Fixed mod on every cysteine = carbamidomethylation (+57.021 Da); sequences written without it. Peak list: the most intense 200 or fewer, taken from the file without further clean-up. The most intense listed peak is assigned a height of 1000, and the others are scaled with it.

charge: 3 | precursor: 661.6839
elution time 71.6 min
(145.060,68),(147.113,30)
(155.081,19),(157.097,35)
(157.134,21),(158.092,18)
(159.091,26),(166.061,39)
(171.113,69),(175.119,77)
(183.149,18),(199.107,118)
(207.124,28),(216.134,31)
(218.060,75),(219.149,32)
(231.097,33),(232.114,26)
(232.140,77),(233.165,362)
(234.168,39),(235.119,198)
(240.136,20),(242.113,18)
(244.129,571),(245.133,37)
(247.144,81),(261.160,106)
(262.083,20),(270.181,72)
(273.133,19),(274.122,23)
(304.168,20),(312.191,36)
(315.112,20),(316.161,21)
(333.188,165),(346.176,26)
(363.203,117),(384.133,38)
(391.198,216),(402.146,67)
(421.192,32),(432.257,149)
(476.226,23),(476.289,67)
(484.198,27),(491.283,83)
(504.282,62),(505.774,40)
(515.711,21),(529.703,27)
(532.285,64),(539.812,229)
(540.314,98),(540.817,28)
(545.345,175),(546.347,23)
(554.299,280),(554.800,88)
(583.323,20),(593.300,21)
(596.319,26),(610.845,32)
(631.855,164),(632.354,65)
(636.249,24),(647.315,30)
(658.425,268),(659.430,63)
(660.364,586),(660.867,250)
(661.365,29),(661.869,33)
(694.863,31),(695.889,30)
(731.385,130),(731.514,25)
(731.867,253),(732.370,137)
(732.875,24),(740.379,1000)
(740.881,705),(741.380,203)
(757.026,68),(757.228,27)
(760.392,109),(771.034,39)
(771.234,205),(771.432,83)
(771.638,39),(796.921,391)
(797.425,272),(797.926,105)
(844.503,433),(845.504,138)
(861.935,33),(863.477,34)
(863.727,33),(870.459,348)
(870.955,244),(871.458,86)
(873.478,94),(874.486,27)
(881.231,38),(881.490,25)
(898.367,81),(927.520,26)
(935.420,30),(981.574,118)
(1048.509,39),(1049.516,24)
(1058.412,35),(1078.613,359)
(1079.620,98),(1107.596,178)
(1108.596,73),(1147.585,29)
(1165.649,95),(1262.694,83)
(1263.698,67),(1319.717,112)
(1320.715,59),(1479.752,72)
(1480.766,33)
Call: SGVFICGPSPHWLLVTGR, good
Formula: C91H139N25O23S; Monoisotopic mass: 1982.0196 Da; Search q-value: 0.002; Source protein: Cleavage and polyadenylation specificity factor subunit 1 (Cpsf1, Q9EPU4); Location: 939-956; Specificity: one end was not made by the enzyme
Explained peaks: 145.060 is b2 | 155.081 is internal GP | 157.097 is internal GV | 158.092 is y1-17 | 159.091 is imm(W) | 175.119 is y1 | 207.124 is internal PH-28 | 216.134 is a3 | 218.060 is internal CG | 219.149 is internal VF-28 | 232.140 is y2 | 233.165 is internal FI-28 | 234.168 is internal FI-28 13C | 235.119 is internal PH | 242.113 is internal GPS | 244.129 is b3 | 245.133 is b3 13C | 247.144 is internal VF | 261.160 is internal FI | 274.122 is internal IC | 315.112 is internal CGP | 316.161 is y3-17 | 333.188 is y3 | 363.203 is a4 | 391.198 is b4 | 402.146 is internal CGPS | 421.192 is internal FIC | 432.257 is y4 | 476.289 is a5 | 491.283 is y8^2 | 504.282 is b5 | 539.812 is y9^2 | 540.314 is y9^2 13C | 540.817 is y9^2 13C2 | 545.345 is y5 | 546.347 is y5 13C | 583.323 is y10^2 | 631.855 is y11^2 | 632.354 is y11^2 13C | 658.425 is y6 | 659.430 is y6 13C | 731.867 is y13-17^2 | 732.370 is y13-17^2 13C | 732.875 is y13-17^2 13C2 | 740.379 is y13^2 | 740.881 is y13^2 13C | 741.380 is y13^2 13C2 | 796.921 is y14^2 | 797.425 is y14^2 13C | 797.926 is y14^2 13C2 | 844.503 is y7 | 845.504 is y7 13C | 861.935 is y15-17^2 | 870.459 is y15^2 | 870.955 is y15^2 13C | 871.458 is y15^2 13C2 | 1078.613 is y9 | 1079.620 is y9 13C | 1165.649 is y10 | 1262.694 is y11 | 1263.698 is y11 13C | 1319.717 is y12 | 1320.715 is y12 13C | 1479.752 is y13 | 1480.766 is y13 13C

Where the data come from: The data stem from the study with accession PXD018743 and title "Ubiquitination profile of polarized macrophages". The sample was sourced from Mus musculus. Experimental condition: material: macrophages; treatment: interleukin-4; extract: K-ε-GG ubiquitin remnant peptide enrichment. The peptides come from proteins digested with trypsin. Peptides were fragmented with HCD and the spectra were recorded on Q Exactive.